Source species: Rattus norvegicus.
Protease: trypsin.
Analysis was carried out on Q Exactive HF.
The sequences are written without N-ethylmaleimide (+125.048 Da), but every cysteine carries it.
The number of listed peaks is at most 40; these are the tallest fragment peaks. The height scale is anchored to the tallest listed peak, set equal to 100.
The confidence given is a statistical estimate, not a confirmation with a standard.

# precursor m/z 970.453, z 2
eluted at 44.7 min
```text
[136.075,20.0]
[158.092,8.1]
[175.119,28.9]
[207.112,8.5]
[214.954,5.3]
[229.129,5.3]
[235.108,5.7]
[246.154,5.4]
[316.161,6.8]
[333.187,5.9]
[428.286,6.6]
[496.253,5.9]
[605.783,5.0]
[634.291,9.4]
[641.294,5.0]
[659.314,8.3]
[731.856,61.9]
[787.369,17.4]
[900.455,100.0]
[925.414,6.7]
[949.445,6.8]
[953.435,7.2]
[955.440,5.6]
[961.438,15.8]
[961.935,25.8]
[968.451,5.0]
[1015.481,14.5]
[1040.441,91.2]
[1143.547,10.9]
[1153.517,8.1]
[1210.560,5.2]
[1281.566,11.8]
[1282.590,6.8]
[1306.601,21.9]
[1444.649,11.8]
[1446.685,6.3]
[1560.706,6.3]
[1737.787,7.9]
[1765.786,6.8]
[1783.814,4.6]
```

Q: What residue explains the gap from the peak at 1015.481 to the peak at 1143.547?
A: Gap 128.066: glutamine (Q), residue mass 128.059.

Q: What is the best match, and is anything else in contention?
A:
#1 AYQDRYQDLGAYYSAR (prob. 99%)

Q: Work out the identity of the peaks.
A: 900.455 y8; 1040.441 b8; 731.856 y12 2+; 175.119 y1; 961.935 precursor-NH3 2+; 1306.601 y11; 136.075 immonium Y; 787.369 y7; 961.438 precursor-H2O 2+; 1015.481 y9; 1281.566 b11; 1444.649 b12; 1143.547 y10; 634.291 b5; 207.112 a2; 659.314 y5; 158.092 y1-NH3; 1153.517 b9; 1737.787 a15; 1765.786 b15; 316.161 y3-NH3; 925.414 b7; 1560.706 y13-NH3; 333.187 y3; 496.253 y4; 235.108 b2; 246.154 y2; 229.129 y2-NH3; 1210.560 b10; 641.294 b11 2+; 605.783 b10 2+

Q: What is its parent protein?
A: NADH dehydrogenase [ubiquinone] 1 beta subcomplex subunit 10 (Ndufb10, A6HCX0), residues 138 to 153.

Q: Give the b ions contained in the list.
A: b2, b5, b7, b8, b9, b10, b11, b12 and b15.

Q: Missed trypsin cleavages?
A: Cleavage was missed after R5, for a total of 1.

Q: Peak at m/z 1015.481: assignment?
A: The ion observed at m/z 1015.481 is y9. It represents the last 9 residues (DLGAYYSAR), charge 1+.